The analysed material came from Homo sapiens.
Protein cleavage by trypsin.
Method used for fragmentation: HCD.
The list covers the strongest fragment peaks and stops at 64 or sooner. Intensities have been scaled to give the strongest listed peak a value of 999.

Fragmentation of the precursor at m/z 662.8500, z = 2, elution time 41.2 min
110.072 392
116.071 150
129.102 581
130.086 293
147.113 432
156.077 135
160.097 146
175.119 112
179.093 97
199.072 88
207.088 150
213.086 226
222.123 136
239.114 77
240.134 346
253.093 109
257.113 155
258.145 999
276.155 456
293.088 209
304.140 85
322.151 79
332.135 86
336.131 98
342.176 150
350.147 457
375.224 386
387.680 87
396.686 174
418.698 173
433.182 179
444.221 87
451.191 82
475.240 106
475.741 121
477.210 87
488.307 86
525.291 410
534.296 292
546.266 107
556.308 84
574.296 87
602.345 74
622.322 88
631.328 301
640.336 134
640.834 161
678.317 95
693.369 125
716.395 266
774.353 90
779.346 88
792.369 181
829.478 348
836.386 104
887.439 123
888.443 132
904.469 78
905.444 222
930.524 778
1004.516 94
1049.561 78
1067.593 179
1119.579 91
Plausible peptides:
1. (+42.01)-TNHTLNNLVEK 0.99
Chemical formula: C56H93N17O20
Calculated monoisotopic mass: 1323.6783 Da
Bond coverage: 9 of 10
Protein match: E3 ubiquitin-protein ligase TRIM35 (TRIM35, Q9UPQ4)
Position in protein: 71-81
Order not shown by the fragments: T1-N2
Peak annotations: Imm-H (110.07), a1 (116.07), y1-H2O (129.10), y1-NH3 (130.09), y1 (147.11), int(HT) (239.11), y2-H2O (258.15), y2 (276.16), int(LNN) (342.18), y3 (375.22), b8 2+ (475.74), y4 (488.31), y9-H2O 2+ (525.29), y9 2+ (534.30), y5 (602.35), y6 (716.40), y7 (829.48), y8 (930.52), y9 (1067.59)